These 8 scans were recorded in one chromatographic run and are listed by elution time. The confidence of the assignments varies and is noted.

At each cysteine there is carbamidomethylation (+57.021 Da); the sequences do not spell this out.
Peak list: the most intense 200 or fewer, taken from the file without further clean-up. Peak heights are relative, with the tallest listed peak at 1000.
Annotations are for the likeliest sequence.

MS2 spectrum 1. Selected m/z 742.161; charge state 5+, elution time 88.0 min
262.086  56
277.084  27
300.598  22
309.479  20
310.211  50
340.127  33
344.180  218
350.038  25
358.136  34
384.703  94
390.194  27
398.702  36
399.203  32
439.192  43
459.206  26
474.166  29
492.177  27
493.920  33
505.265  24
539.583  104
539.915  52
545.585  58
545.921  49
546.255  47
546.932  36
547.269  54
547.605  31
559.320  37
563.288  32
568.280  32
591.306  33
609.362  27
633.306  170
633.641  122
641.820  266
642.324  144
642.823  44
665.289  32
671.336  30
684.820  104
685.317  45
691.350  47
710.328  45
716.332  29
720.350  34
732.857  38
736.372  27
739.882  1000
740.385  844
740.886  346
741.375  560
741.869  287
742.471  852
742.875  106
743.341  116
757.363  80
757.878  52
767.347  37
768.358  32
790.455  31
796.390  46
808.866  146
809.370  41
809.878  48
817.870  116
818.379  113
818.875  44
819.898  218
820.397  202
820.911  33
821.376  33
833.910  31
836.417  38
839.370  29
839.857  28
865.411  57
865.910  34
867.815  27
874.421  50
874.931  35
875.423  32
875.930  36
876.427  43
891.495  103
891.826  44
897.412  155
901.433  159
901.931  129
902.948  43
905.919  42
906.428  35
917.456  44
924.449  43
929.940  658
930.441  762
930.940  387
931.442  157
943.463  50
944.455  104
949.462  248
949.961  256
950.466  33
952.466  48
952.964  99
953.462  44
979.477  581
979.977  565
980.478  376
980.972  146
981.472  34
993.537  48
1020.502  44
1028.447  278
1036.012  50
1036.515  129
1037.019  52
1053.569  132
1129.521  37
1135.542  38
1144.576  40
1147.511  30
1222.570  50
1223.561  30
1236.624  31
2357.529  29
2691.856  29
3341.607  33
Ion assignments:
y9^2+: 591.31
y10^2+: 641.82
y11^2+: 691.35
y12^2+: 739.88
y13^2+: 819.90
y13^3+: 546.93
y14^2+: 901.43
y15^2+: 929.94
y16^2+: 979.48
y17^2+: 1036.01
b7: 796.39
b7^2+: 398.70
b8: 943.46
b12^2+: 710.33
b13^2+: 767.35
b14^2+: 817.87
b14^3+: 545.59
b15^2+: 874.42
b17^2+: 952.47
y10-NH3^2+: 633.31
b7-NH3^2+: 390.19
b10-H2O^2+: 563.29
b14-H2O^2+: 808.87
b15-H2O^2+: 865.41
internal-M(ox)E: 277.08
internal-M(ox)ENT: 492.18
b7^2+ 13C: 399.20
b14^3+ 13C: 545.92
b14^3+ 13C2: 546.26
y13^3+ 13C: 547.27
y13^3+ 13C2: 547.61
y10^2+ 13C: 642.32
y10^2+ 13C2: 642.82
y12^2+ 13C: 740.39
y12^2+ 13C2: 740.89
b14-H2O^2+ 13C: 809.37
b14-H2O^2+ 13C2: 809.88
b14^2+ 13C: 818.38
b14^2+ 13C2: 818.88
y13^2+ 13C: 820.40
b15-H2O^2+ 13C: 865.91
y14^2+ 13C: 901.93
y15^2+ 13C: 930.44
y15^2+ 13C2: 930.94
y15^2+ 13C3: 931.44
b17^2+ 13C: 952.96
b17^2+ 13C2: 953.46
y16^2+ 13C: 979.98
y16^2+ 13C2: 980.48
y16^2+ 13C3: 980.97
y17^2+ 13C: 1036.52
y17^2+ 13C2: 1037.02
Plausible peptides:
1. TKHENSVFTVM(ox)ENTLVGYCPVTYTTLNERER with an M+2 precursor (90%)
Monoisotopic mass: 3703.7610 Da | Bonds covered: 13 of 30 | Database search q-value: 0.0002

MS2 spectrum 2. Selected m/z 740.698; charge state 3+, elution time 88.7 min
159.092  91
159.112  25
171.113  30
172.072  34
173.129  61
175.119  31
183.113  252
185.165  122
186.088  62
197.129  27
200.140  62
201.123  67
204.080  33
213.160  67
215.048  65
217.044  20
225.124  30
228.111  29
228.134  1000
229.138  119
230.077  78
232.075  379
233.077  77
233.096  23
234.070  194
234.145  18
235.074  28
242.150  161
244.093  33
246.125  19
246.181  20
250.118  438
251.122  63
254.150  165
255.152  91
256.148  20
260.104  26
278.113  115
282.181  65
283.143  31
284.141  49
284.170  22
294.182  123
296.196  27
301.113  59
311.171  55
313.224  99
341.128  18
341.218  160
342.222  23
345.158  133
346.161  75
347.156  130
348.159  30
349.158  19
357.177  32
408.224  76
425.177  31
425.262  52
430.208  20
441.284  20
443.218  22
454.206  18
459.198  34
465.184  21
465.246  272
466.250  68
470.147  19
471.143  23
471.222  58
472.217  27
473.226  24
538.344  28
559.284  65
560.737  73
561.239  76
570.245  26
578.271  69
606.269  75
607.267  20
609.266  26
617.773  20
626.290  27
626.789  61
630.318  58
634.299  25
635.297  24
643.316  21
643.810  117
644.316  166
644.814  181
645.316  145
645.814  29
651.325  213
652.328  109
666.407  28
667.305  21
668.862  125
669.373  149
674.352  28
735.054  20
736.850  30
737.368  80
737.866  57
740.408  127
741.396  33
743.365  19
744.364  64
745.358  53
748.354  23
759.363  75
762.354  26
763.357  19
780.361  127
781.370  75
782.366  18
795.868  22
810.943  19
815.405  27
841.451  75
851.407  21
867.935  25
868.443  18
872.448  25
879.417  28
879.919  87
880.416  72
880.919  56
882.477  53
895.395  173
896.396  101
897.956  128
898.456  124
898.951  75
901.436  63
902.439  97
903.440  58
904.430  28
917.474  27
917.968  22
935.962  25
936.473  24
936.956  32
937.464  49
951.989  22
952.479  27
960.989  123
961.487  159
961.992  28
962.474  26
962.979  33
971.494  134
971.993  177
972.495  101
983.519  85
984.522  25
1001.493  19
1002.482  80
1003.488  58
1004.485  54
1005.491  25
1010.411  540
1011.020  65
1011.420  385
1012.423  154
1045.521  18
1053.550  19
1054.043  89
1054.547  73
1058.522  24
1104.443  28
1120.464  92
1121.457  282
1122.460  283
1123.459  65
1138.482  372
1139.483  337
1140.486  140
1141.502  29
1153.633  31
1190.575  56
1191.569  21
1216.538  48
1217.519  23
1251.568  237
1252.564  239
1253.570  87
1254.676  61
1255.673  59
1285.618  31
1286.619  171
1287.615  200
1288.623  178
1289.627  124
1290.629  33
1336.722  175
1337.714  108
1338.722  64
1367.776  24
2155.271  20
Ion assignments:
y2: 284.17
y6: 669.37
y8: 841.45
y13: 1336.72
y13^2+: 668.86
y17^2+: 897.96
y18^2+: 971.49
b2: 278.11
b3: 425.18
b2-H2O: 260.10
a2: 250.12
a2 13C: 251.12
y17^2+ 13C: 898.46
y17^2+ 13C2: 898.95
y18^2+ 13C: 971.99
y18^2+ 13C2: 972.50
y13 13C: 1337.71
y13 13C2: 1338.72
Plausible peptides:
1. NYFSSFHPPTSLTASLNAHK with an M+1 precursor (30%)

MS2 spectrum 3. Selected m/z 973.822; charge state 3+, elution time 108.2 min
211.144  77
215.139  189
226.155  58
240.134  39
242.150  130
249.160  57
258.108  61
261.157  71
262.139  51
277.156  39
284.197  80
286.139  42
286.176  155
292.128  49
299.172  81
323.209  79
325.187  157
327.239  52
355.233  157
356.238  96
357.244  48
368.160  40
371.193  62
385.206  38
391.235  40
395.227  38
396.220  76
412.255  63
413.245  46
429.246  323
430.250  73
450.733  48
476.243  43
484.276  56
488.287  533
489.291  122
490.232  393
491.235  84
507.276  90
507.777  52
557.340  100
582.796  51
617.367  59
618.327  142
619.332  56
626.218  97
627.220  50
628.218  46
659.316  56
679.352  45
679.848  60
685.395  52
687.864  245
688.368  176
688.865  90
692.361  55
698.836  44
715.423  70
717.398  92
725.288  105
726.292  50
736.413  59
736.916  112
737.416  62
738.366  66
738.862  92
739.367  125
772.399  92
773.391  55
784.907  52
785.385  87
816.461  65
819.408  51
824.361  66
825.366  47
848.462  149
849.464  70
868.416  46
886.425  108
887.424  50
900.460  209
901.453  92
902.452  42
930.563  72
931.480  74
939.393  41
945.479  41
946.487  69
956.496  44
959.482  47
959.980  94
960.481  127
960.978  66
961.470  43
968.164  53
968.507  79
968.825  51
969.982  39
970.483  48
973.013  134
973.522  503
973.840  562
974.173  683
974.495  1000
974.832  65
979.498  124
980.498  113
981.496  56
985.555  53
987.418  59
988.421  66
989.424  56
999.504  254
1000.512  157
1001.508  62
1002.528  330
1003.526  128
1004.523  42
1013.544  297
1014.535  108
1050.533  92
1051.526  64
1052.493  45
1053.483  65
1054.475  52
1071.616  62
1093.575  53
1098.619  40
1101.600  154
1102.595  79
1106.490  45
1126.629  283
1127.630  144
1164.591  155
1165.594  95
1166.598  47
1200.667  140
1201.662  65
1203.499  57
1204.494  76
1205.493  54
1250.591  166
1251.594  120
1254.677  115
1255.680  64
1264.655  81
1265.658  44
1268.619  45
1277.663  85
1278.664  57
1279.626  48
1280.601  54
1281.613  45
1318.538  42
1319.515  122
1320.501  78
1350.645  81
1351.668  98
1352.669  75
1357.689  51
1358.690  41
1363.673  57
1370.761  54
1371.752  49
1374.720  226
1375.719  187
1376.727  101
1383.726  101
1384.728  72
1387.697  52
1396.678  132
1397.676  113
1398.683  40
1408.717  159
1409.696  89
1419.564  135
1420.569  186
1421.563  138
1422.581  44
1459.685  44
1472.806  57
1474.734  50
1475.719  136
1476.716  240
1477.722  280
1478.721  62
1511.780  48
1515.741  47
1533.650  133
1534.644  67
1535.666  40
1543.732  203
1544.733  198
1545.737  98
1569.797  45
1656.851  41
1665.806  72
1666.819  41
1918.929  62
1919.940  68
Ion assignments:
y2: 261.16
y4: 429.25
y5: 557.34
y6: 685.40
y7: 848.46
y8: 979.50
y9: 1050.53
y10: 1164.59
y10^2+: 582.80
y11: 1277.66
y12: 1374.72
y12^2+: 687.86
y18: 1918.93
y18^2+: 959.98
y26^2+: 1408.72
b2: 215.14
b3: 286.18
b8: 886.43
b9: 999.50
b12: 1268.62
b14: 1396.68
b14^2+: 698.84
b15: 1543.73
b19^2+: 969.98
y12-NH3: 1357.69
y12-NH3^2+: 679.35
b8-H2O: 868.42
b12-H2O: 1250.59
a15: 1515.74
internal-LNA: 299.17
internal-PLN: 325.19
y4 13C: 430.25
y12-NH3^2+ 13C: 679.85
y12^2+ 13C: 688.37
y12^2+ 13C2: 688.87
y7 13C: 849.46
b8 13C: 887.42
y18^2+ 13C: 960.48
y18^2+ 13C2: 960.98
b19^2+ 13C: 970.48
y8 13C: 980.50
y8 13C2: 981.50
b9 13C: 1000.51
b9 13C2: 1001.51
y10 13C: 1165.59
y10 13C2: 1166.60
b12-H2O 13C: 1251.59
y11 13C: 1278.66
y12-NH3 13C: 1358.69
y12 13C: 1375.72
y12 13C2: 1376.73
b14 13C: 1397.68
b14 13C2: 1398.68
b15 13C: 1544.73
b15 13C2: 1545.74
y18 13C: 1919.94
Plausible peptides:
1. TLAMANFHLPGDAGFPLNAMYQKPANK with an M+2 precursor (99%)
Monoisotopic mass: 2916.4415 Da | Bonds covered: 17 of 26 | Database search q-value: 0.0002

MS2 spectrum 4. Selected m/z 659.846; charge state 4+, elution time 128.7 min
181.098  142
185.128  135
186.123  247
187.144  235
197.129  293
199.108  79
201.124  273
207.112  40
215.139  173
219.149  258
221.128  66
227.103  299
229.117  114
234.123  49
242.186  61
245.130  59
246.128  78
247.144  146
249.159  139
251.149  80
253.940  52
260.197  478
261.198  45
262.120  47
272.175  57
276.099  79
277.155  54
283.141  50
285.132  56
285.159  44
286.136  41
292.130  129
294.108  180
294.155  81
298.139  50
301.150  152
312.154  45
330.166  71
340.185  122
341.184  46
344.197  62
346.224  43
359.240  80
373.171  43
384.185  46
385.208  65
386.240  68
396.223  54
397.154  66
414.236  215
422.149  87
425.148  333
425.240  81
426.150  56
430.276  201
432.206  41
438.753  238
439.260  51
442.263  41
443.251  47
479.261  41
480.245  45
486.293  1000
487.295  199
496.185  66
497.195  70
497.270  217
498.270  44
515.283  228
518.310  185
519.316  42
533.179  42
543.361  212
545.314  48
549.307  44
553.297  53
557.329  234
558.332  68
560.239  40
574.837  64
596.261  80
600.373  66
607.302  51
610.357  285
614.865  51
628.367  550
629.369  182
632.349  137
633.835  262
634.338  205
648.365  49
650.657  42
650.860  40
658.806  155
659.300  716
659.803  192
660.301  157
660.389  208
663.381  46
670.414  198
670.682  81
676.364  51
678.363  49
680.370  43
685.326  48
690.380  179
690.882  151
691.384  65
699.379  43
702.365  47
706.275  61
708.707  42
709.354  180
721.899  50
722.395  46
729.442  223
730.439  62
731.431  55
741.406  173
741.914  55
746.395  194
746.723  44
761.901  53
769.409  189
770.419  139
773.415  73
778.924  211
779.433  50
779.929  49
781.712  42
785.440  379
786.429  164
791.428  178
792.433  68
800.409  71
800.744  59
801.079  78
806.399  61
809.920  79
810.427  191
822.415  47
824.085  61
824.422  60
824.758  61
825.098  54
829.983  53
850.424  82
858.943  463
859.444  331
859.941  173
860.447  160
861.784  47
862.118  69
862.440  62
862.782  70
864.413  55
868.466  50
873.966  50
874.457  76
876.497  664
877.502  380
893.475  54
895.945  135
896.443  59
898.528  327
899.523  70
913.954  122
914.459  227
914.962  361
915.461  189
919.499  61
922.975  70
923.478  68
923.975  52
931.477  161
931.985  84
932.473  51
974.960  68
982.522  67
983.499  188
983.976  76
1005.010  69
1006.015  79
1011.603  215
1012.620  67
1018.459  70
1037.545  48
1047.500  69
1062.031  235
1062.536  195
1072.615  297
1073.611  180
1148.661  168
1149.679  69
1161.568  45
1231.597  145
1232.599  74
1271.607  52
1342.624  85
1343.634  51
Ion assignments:
y2: 260.20
y4: 486.29
y5: 557.33
y6: 670.41
y7: 785.44
y8: 898.53
y9: 1011.60
y10: 1148.66
y10^2+: 574.84
y11^2+: 648.37
y12^2+: 721.90
y13^2+: 778.92
y14^2+: 858.94
y15^2+: 922.98
b2: 186.12
b3: 301.15
b4: 414.24
b5: 515.28
b6: 628.37
b7: 791.43
b7^2+: 396.22
b8: 919.50
y2-H2O: 242.19
y14-NH3^2+: 850.42
y15-NH3^2+: 914.46
b3-H2O: 283.14
b4-NH3^2+: 199.11
b5-H2O: 497.27
b6-H2O: 610.36
b7-H2O: 773.42
b16-NH3^2+: 974.96
a4: 386.24
a6: 600.37
internal-APE: 298.14
internal-DIT-H2O: 312.15
internal-DIT: 330.17
internal-PEL: 340.19
internal-CNF: 422.15
internal-FFH: 432.21
internal-DITL: 443.25
internal-HLLD: 479.26
y2 13C: 261.20
y4 13C: 487.30
b5-H2O 13C: 498.27
y5 13C: 558.33
b6 13C: 629.37
y12^2+ 13C: 722.40
b7 13C: 792.43
y14^2+ 13C: 859.44
y14^2+ 13C2: 859.94
y14^2+ 13C3: 860.45
y8 13C: 899.52
y15-NH3^2+ 13C: 914.96
y15-NH3^2+ 13C2: 915.46
y15^2+ 13C: 923.48
y15^2+ 13C2: 923.98
Plausible peptides:
1. GKDITLYQCNFFHLLDLAPELK with an M+1 precursor (99%)
Monoisotopic mass: 2634.3516 Da | Bonds covered: 18 of 21 | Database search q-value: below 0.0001

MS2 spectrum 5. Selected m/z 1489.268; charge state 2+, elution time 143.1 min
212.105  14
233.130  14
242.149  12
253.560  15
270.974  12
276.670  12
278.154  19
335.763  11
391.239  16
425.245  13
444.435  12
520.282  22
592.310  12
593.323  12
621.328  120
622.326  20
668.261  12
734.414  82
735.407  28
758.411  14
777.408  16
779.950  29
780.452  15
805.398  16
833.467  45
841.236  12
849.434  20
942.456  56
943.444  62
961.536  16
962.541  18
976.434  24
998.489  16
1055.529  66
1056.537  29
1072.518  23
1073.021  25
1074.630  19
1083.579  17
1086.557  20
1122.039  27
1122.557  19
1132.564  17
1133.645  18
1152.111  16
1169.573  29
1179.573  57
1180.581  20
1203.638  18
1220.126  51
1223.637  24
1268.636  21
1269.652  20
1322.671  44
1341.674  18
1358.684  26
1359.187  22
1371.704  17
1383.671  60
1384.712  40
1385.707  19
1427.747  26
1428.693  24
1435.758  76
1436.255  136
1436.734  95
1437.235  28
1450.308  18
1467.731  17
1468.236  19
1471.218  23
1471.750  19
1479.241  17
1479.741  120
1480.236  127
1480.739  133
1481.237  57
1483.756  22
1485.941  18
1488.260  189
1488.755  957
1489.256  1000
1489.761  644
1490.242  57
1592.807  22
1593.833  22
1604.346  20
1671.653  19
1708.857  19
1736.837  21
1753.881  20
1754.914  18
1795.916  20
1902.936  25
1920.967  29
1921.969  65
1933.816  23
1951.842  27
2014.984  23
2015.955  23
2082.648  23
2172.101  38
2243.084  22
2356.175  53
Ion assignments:
y2: 278.15
y3: 391.24
y4: 520.28
y5: 621.33
y6: 734.41
y7: 833.47
y8: 961.54
y9: 1074.63
y13: 1593.83
y14: 1708.86
y16: 1921.97
y18: 2172.10
y18^2+: 1086.56
y23^2+: 1358.68
b7: 805.40
b8: 942.46
b9: 1055.53
b10: 1169.57
b11: 1268.64
b12: 1383.67
b17: 2015.96
b18^2+: 1072.52
b19: 2243.08
b19^2+: 1122.04
b20: 2356.18
b16-NH3^2+: 943.44
b21-H2O^2+: 1220.13
b23-NH3^2+: 1341.67
prec-H2O^2+: 1479.74
prec^2+: 1488.76
internal-LQ: 242.15
y5 13C: 622.33
y8 13C: 962.54
b9 13C: 1056.54
b18^2+ 13C: 1073.02
y23^2+ 13C: 1359.19
prec-H2O^2+ 13C: 1480.24
prec-H2O^2+ 13C2: 1480.74
prec-H2O^2+ 13C3: 1481.24
prec^2+ 13C: 1489.26
prec^2+ 13C2: 1489.76
Plausible peptides:
1. FLMEQGVHLNVDNFQ(deam)ELQVITELMK with an M+1 precursor (60%)
2. FLMEQGVHLNVDN(deam)FQELQVITELMK with an M+1 precursor (30%)

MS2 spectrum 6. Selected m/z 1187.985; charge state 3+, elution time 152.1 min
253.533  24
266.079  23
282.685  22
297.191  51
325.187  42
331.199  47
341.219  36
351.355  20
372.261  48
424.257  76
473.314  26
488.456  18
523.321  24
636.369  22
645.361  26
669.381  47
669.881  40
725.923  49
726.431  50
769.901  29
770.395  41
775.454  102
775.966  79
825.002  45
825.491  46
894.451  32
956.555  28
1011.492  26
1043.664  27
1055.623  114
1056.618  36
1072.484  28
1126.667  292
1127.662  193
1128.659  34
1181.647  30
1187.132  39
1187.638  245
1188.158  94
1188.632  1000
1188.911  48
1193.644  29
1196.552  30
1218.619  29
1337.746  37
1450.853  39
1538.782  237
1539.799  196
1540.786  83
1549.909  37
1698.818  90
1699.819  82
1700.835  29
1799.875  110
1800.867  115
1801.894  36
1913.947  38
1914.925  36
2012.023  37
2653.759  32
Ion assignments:
y3: 372.26
y4: 473.31
y5: 636.37
y7: 894.45
y9: 1193.64
y12: 1538.78
y12^2+: 769.90
y13: 1698.82
y14: 1799.88
y16: 2012.02
b5: 645.36
b8: 956.56
b9: 1055.62
b10: 1126.67
b13: 1337.75
b13^2+: 669.38
b14: 1450.85
b14^2+: 725.92
b15: 1549.91
b15^2+: 775.45
b16^2+: 825.00
prec-H2O^3+: 1181.65
prec^3+: 1187.64
internal-VAPG: 325.19
internal-PGGIV: 424.26
internal-PGGIVV: 523.32
b13^2+ 13C: 669.88
b14^2+ 13C: 726.43
b9 13C: 1056.62
b10 13C: 1127.66
b10 13C2: 1128.66
y13 13C: 1699.82
y13 13C2: 1700.84
y14 13C: 1800.87
Plausible peptides:
1. FLDRLPTLVAPGGIVVLTCPFTWLEEYTPKK with an M+1 precursor (99%)
Monoisotopic mass: 3559.9153 Da | Bonds covered: 16 of 30 | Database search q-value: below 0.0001

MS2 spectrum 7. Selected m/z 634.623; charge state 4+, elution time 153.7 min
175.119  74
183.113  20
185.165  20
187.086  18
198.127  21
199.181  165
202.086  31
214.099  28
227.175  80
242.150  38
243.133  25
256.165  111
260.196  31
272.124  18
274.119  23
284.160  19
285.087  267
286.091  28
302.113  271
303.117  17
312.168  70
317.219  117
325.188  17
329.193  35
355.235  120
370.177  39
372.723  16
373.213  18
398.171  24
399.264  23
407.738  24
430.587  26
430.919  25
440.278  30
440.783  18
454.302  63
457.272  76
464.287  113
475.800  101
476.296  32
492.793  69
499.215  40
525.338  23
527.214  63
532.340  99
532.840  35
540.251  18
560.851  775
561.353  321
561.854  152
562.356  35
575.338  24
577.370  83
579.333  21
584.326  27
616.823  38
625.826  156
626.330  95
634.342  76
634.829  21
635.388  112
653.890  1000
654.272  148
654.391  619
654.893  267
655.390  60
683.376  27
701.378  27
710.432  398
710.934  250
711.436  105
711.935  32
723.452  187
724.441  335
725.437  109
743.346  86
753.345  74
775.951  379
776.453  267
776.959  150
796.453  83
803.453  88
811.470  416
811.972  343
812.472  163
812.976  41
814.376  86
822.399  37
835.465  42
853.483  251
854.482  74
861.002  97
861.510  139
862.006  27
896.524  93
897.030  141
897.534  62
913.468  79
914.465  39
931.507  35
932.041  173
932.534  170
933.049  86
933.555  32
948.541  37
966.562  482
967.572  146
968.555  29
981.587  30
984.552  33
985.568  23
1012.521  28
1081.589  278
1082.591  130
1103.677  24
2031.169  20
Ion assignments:
y1: 175.12
y3: 329.19
y7: 723.45
y8^2+: 440.28
y9^2+: 475.80
y10^2+: 532.34
y11^2+: 560.85
y12^2+: 653.89
y13^2+: 710.43
y14^2+: 775.95
y15^2+: 811.47
y16^2+: 861.00
y17^2+: 896.52
y18^2+: 932.04
b2: 227.18
y3-NH3: 312.17
y11-NH3: 1103.68
b9-H2O: 796.45
b11-H2O: 966.56
a2: 199.18
internal-VAA: 242.15
y8^2+ 13C: 440.78
y10^2+ 13C: 532.84
y11^2+ 13C: 561.35
y11^2+ 13C2: 561.85
y11^2+ 13C3: 562.36
y12^2+ 13C: 654.39
y12^2+ 13C2: 654.89
y12^2+ 13C3: 655.39
y13^2+ 13C: 710.93
y13^2+ 13C2: 711.44
y13^2+ 13C3: 711.94
y14^2+ 13C: 776.45
y14^2+ 13C2: 776.96
y15^2+ 13C: 811.97
y15^2+ 13C2: 812.47
y15^2+ 13C3: 812.98
y16^2+ 13C: 861.51
y16^2+ 13C2: 862.01
y17^2+ 13C: 897.03
y17^2+ 13C2: 897.53
y18^2+ 13C: 932.53
b11-H2O 13C: 967.57
Plausible peptides:
1. ILGSTTVAAVAMLWGLARPLALPGR with an M+1 precursor (99%)
Monoisotopic mass: 2533.4567 Da | Bonds covered: 15 of 24 | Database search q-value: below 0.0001

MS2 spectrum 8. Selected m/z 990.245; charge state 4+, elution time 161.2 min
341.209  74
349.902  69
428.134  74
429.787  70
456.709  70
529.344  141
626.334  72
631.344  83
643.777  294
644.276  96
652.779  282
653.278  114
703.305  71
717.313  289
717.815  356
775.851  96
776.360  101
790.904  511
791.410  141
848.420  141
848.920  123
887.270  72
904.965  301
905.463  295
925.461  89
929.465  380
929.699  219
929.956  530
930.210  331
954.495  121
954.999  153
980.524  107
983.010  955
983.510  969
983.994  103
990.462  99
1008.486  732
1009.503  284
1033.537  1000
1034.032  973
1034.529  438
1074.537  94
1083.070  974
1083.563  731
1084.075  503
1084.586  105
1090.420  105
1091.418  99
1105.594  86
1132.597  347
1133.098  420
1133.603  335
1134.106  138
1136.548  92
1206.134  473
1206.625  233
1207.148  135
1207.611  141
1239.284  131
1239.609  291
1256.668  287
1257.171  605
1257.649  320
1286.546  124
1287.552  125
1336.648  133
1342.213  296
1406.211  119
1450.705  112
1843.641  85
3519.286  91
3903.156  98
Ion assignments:
y4: 529.34
y8: 980.52
y10^2+: 626.33
y13^2+: 790.90
y14^2+: 848.42
y15^2+: 904.97
y16^2+: 954.50
y17^2+: 983.01
y18^2+: 1033.54
y19^2+: 1083.07
y20^2+: 1132.60
y21^2+: 1206.13
y22^2+: 1256.67
y25^2+: 1406.21
y19-NH3^2+: 1074.54
y13^2+ 13C: 791.41
y14^2+ 13C: 848.92
y15^2+ 13C: 905.46
y16^2+ 13C: 955.00
y17^2+ 13C: 983.51
y18^2+ 13C: 1034.03
y18^2+ 13C2: 1034.53
y19^2+ 13C: 1083.56
y20^2+ 13C: 1133.10
y20^2+ 13C2: 1133.60
y20^2+ 13C3: 1134.11
y21^2+ 13C: 1206.63
y22^2+ 13C: 1257.17
Plausible peptides:
1. EIPQGAENCFEGLTFVVTGVLDSIERDHAQDLIQR with an M+1 precursor (85%)
Monoisotopic mass: 3955.9374 Da | Bonds covered: 14 of 34 | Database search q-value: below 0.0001

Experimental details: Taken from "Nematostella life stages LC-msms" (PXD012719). The sample material stems from Nematostella vectensis. Proteins were subjected to digestion with trypsin. Fragment spectra were generated by HCD and measured on Q Exactive.